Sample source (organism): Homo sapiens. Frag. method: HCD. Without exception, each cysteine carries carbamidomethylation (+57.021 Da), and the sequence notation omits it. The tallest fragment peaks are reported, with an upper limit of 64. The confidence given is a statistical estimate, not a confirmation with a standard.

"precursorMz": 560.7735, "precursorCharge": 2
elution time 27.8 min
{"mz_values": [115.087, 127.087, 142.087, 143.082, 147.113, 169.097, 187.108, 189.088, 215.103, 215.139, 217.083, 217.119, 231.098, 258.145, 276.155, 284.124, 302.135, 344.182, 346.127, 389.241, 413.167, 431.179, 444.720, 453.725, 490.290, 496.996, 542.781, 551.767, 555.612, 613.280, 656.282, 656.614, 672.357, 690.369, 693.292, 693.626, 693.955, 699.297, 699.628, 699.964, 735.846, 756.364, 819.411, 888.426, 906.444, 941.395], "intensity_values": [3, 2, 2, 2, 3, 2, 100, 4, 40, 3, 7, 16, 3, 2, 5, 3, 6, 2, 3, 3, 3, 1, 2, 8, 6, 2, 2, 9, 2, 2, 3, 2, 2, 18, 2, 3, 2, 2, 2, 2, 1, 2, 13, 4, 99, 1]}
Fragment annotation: 187.108 is a(2); 906.444 is y(8); 215.103 is b(2); 690.369 is y(6); 819.411 is y(7); 551.767 is precursor-18^2+; 453.725 is y(8)^2+; 217.083 is internal-SE; 302.135 is b(3); 490.290 is y(4); 276.155 is y(2); 189.088 is internal-SE-28; 888.426 is y(8)-18; 147.113 is y(1); 215.139 is internal-TI; 389.241 is y(3); 346.127 is internal-SEE; 413.167 is b(4)-18; 284.124 is b(3)-18; 444.720 is y(8)-18^2+; 258.145 is y(2)-18; 344.182 is internal-TIE; 672.357 is y(6)-18; 431.179 is b(4)
Top hit: DVSEEATIEK
Match probability: 99%
Elemental formula: C46H77N11O21
Calculated monoisotopic mass: 1119.5295 Da
Error: +2.6 ppm
Bonds covered: 7 of 9
Source protein: Mitochondrial Rho GTPase 2 (RHOT2, Q8IXI1)
Protein positions: 83-92
Organism: Homo sapiens
Order taken from the database: D1-V2, E5-A6